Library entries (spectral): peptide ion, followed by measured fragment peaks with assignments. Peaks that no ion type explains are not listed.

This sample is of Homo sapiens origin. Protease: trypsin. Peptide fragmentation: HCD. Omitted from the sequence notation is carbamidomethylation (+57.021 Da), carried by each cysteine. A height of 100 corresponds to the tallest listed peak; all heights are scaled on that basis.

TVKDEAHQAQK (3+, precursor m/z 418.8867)
110.071	9	imm. H
129.102	76	y1-H2O
130.086	15	y1-NH3
147.113	17	y1
173.128	100	a2
200.102	4	int QA
201.123	11	b2
209.103	3	int AH
244.129	3	int KD
245.076	3	int DE
257.161	4	y2-H2O
258.145	8	y2-NH3
266.125	4	int HQ
306.166	4	y5++
328.162	3	int QAQ
337.162	5	int AHQ
346.208	8	y3
373.172	5	int KDE
444.209	4	int KDEA
453.172	5	int DEAH
455.225	3	b8++
456.257	4	y4-H2O
457.238	6	y4-NH3
463.717	6	y8++
474.267	10	y4
519.254	5	y9-NH3++
527.767	16	y9++
611.325	9	y5
682.364	5	y6
811.407	4	y7
908.421	5	y8-H2O
909.408	5	y8-NH3
926.431	12	y8
P(correct): 0.99

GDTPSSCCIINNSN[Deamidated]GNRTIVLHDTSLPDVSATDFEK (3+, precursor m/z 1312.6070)
129.102	18	y1-H2O
147.113	20	y1
423.224	41	y3
538.253	16	y4
639.301	18	y5
705.265	9	b7
797.366	30	y7
831.386	26	y15++
896.436	48	y8
978.361	19	b9
1081.479	18	b20++
1091.460	23	b10
1108.515	100	y10
1199.592	21	y22-NH3++
1206.542	19	b22++
1208.118	91	y22++
1221.573	68	y33+++
1255.254	53	y34+++
1264.072	23	b23++
1265.623	30	y23++
1306.589	40	precursor-H2O+++
1349.575	15	b25-NH3++
1366.146	16	y25++
1409.676	32	y13
1414.669	42	b26++
1423.209	28	y26++
1479.700	20	y27++
1520.688	19	b28++
1521.616	44	b14
1524.684	25	y14
1661.736	19	y15
1662.745	22	y15 isotope
1696.283	14	y30++
1774.825	15	y16
P(correct): 0.98

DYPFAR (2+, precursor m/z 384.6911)
112.088	1	imm. R-NH3
120.082	6	imm. F
136.077	26	imm. Y
158.094	7	y1-NH3
175.120	65	y1
217.135	12	int PF-CO
229.132	3	y2-NH3
245.130	6	int PF
245.644	35	y4++
246.158	8	y2
251.105	88	a2
279.102	2	b2
376.201	6	y3-NH3
393.227	38	y3
472.273	2	y4-H2O
473.256	9	y4-NH3
490.282	100	y4
P(correct): 0.85